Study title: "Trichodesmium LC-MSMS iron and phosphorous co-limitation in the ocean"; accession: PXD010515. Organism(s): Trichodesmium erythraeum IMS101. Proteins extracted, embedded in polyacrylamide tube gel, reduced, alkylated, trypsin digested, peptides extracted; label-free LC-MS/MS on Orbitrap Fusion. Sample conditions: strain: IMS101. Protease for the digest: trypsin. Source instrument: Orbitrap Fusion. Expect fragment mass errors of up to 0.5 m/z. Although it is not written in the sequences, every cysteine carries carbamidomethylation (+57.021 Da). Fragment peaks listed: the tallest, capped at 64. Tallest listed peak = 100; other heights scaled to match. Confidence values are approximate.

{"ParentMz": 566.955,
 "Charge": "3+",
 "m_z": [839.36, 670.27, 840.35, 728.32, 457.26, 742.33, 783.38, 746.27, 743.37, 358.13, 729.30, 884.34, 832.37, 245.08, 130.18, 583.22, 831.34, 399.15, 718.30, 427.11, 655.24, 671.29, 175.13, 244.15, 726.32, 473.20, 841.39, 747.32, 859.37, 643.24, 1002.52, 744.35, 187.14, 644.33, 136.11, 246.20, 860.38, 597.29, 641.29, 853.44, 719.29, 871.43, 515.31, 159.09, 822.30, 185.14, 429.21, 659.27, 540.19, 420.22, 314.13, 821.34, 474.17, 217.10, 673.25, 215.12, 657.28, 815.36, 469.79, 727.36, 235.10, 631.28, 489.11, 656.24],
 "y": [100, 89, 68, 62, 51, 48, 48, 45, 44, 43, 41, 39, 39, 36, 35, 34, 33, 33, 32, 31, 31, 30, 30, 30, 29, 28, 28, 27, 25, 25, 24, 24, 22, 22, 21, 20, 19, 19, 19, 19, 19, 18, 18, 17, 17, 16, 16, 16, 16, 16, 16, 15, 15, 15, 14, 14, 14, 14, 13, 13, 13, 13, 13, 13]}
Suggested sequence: PM[+15.9949]IVWTATLSSDHPK
Chance of being right: 0.99
Modified residues: oxidation on M2 | Molecular formula: C76H119N19O23S | Cleavages seen: 9 of 14 | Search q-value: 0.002 | Species: Trichodesmium erythraeum | Neutral mass: 1697.843 Da | Stretches of unproven order: P1-M2, T6-A7, S11-H13, P14-K15
Ions assigned:
159.09 → W immonium
217.10 → a2
244.15 → y2
245.08 → b2
358.13 → b3
399.15 → b7-H2O 2+
429.21 → a4
457.26 → b4
515.31 → b9 2+
583.22 → y5
643.24 → b5
670.27 → y6
726.32 → b6-H2O
727.36 → b6-H2O iso1
728.32 → b13 2+ or y13 2+
783.38 → y7
815.36 → b7
884.34 → y8